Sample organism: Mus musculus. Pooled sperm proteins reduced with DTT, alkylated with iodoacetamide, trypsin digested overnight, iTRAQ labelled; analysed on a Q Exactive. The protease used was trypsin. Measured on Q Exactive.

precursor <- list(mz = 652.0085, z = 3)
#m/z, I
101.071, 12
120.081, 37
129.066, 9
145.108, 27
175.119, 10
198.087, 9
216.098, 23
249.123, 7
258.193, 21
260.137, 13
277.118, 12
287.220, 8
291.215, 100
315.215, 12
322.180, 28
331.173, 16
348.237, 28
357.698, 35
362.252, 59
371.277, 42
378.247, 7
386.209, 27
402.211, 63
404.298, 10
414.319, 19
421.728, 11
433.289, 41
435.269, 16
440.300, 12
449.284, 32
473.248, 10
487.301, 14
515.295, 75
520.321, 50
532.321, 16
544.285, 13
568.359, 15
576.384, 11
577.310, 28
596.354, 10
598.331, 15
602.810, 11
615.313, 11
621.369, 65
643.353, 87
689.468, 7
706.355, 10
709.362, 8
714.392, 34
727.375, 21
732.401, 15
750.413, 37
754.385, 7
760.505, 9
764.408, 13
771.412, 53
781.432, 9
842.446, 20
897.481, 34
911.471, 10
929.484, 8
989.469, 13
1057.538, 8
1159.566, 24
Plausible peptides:
1. (+144.10)-ADALQAGASQFETSAAK(+144.10) (almost certain, 99%)
Mods: an iTRAQ 4-plex tag on the N-terminus and an iTRAQ 4-plex tag on K17; Calculated monoisotopic mass: 1953.0047 Da; Share of listed intensity explained: 61%
Fragment ions:
imm Q 101.07
imm F 120.08
int AG 129.07
tag ion 145.11
int SQ-18 198.09
int SQ 216.10
int FE-28 249.12
int FE 277.12
y1 291.22
b2 331.17
y2 362.25
b3 402.21
y3 433.29
a4 487.30
b4 515.30
y4 520.32
y5 621.37
b5 643.35
b6 714.39
y6-18 732.40
y6 750.41
b7-17 754.39
b7 771.41
b8 842.45
y7 897.48
b9-18 911.47
b9 929.48
b10 1057.54